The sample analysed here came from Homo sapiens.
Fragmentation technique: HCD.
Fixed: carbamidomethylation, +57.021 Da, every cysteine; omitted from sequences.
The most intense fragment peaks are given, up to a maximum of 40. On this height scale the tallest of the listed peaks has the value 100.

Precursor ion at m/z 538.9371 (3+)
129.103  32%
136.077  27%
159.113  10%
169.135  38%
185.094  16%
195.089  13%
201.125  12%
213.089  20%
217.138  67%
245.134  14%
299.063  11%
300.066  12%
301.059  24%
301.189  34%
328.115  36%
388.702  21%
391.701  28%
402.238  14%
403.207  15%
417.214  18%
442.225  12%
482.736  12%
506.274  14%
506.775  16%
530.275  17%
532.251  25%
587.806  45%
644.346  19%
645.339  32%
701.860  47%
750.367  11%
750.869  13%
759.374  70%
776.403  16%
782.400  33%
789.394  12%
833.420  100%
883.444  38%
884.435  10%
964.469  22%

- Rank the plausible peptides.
  PDDIYKTHLENNR, 99%

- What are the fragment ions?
  136.08 -> immonium Y; 185.09 -> a2; 213.09 -> b2; 328.12 -> b3; 391.70 -> y6^2; 403.21 -> y3; 417.21 -> b7^2; 442.23 -> y7^2; 506.27 -> y8^2; 506.78 -> y8^2 M+1; 530.28 -> YKTH internal; 532.25 -> y4; 587.81 -> y9^2; 644.35 -> y10^2; 645.34 -> y5; 701.86 -> y11^2; 750.37 -> y12-18^2; 750.87 -> y12-17^2; 759.37 -> y12^2; 782.40 -> y6; 833.42 -> b7; 883.44 -> y7

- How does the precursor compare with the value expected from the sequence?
  Taking 538.9339 as the calculated m/z, the error equals +6.0 ppm.

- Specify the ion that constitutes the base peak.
  That's b7 at m/z 833.420, in other words the first 7 residues (PDDIYKT), charge 1+.